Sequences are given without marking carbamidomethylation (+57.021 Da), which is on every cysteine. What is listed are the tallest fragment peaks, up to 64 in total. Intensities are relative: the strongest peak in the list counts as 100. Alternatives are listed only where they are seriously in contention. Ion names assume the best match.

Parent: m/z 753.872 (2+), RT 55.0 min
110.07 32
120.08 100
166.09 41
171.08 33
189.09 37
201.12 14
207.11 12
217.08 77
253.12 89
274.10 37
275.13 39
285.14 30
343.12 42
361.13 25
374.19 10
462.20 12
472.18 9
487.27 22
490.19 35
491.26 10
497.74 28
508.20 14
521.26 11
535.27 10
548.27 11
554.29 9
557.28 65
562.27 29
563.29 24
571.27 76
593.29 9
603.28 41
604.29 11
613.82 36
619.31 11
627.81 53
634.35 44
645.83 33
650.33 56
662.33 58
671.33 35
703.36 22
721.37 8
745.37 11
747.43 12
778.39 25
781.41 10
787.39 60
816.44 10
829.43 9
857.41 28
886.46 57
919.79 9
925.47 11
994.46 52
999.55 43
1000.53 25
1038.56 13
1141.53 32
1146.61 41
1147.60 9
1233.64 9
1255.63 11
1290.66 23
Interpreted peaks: 110.07 is Imm-H | 120.08 is Imm-F | 166.09 is y1 | 189.09 is a2 | 201.12 is int(LS) | 217.08 is b2 | 253.12 is y2 | 274.10 is b3 | 275.13 is int(HH) | 285.14 is int(HF) | 343.12 is b4-18 | 361.13 is b4 | 374.19 is int(VHH) | 487.27 is int(LVHH) | 490.19 is b5-18 | 491.26 is y8-18^2 | 497.74 is b9^2 | 508.20 is b5 | 562.27 is b10-18^2 | 571.27 is b10^2 | 603.28 is b6-18 | 627.81 is b11^2 | 645.83 is y11^2 | 650.33 is y5 | 662.33 is b12-18^2 | 671.33 is b12^2 | 745.37 is parent-17^2 | 787.39 is y6 | 857.41 is b8 | 886.46 is y7 | 994.46 is b9 | 999.55 is y8 | 1141.53 is b10 | 1146.61 is y9 | 1233.64 is y10 | 1290.66 is y11
Rank 1: TDGSFLVHHFLSF
Match confidence: 99%
Modified residues: none

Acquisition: The biological material was derived from Homo sapiens. The spectra were recorded with HCD fragmentation.